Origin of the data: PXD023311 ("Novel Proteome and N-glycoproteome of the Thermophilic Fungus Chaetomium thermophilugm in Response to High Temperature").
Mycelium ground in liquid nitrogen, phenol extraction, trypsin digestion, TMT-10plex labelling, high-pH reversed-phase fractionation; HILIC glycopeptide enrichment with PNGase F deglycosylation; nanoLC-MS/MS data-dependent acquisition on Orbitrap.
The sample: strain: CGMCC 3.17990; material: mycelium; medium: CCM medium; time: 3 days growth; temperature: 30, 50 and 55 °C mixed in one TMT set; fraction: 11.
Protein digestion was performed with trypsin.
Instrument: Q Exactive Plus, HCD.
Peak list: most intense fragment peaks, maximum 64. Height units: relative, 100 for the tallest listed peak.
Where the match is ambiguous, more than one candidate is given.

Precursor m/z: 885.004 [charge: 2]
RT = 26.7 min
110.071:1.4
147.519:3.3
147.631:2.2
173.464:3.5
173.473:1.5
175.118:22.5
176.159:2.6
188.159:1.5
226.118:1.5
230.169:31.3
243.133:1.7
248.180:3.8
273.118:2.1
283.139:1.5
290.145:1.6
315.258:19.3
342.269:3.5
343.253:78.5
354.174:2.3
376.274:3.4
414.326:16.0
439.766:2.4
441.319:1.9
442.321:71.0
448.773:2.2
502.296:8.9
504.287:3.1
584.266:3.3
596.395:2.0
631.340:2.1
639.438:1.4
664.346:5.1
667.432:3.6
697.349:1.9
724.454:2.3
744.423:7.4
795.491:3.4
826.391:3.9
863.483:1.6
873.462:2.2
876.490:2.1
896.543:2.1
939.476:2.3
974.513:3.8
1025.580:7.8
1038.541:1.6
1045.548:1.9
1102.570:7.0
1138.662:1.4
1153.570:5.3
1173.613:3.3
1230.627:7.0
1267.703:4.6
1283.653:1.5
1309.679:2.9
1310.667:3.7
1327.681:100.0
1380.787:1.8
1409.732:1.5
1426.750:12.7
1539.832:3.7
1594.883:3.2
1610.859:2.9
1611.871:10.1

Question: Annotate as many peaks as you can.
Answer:
175.118 → y1+ +R
290.145 → y2+ +D
502.296 → y4+ +LV
631.340 → y5+ +E
744.423 → y6+ +I
873.462 → y7+ +E
974.513 → y8+ +T
1045.548 → y9+ +A
1102.570 → y10+ +G
1173.613 → y11+ +A
1230.627 → y12+ +G
1327.681 → y13+ +P
664.346 → y13++
1426.750 → y14+ +V
343.253 → b1+ +[+229.1629]-L
442.321 → b2+ +V
596.395 → b4+ +PG
667.432 → b5+ +A
724.454 → b6+ +G
795.491 → b7+ +A
896.543 → b8+ +T
1025.580 → b9+ +E
1138.662 → b10+ +I
1267.703 → b11+ +E
1380.787 → b12+ +L
1594.883 → b14+ +VD
273.118 → y2-NH3+
1309.679 → y13-H2O+
1409.732 → y14-NH3+
315.258 → a1+
414.326 → a2+
639.438 → a5+
876.490 → parent-NH3++
226.118 → int(PGA)
243.133 → int(EI)
283.139 → int(PGAG)
354.174 → int(PGAGA)
230.169 → whole tag

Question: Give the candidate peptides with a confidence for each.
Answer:
1. [+229.1629]-LVPGAGATEIELVDR [99%]

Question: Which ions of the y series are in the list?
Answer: y1, y2, y4, y5, y6, y7, y8, y9, y10, y11, y12, y13 and y14.